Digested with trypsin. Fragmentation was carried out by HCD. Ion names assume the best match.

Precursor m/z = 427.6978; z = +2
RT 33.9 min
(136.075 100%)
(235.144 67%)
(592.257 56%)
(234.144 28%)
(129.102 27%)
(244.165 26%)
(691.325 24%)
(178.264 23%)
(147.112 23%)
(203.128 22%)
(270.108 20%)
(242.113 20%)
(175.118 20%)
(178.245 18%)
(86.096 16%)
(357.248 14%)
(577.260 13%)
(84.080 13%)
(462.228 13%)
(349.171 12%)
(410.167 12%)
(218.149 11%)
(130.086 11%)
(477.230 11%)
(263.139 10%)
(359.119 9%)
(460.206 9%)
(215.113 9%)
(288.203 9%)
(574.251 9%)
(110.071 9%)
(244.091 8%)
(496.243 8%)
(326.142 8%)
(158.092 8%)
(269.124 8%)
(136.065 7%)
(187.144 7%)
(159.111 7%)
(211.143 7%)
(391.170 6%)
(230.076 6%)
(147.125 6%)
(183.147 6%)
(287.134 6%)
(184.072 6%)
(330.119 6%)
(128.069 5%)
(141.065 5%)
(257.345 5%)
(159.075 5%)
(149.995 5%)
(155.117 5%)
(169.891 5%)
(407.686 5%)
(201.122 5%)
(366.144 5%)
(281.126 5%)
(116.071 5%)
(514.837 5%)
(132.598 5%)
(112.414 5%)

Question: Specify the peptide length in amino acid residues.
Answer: It has 7 residues.

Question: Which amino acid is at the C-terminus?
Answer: Lysine (K).

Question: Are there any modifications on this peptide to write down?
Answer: No modification to report.

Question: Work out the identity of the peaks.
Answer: 147.112 = y(1) +K, 234.144 = y(2) +S, 349.171 = y(3) +D, 477.230 = y(4) +Q, 592.257 = y(5) +D, 691.325 = y(6) +V, 263.139 = b(2) +YV, 129.102 = y(1)-H2O, 130.086 = y(1)-NH3, 460.206 = y(4)-NH3, 574.251 = y(5)-H2O, 235.144 = a(2), 244.091 = internal-DQ, 359.119 = internal-DQD, 84.080 = imm(K-NH3), 136.075 = imm(Y)

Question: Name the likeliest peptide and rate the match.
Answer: YVDQDSK
ID confidence: 0.99
Other contenders: -

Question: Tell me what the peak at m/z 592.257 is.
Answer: m/z 592.257: y(5), the last 5 residues (DQDSK), charge 1+.

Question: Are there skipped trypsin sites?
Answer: The peptide contains none.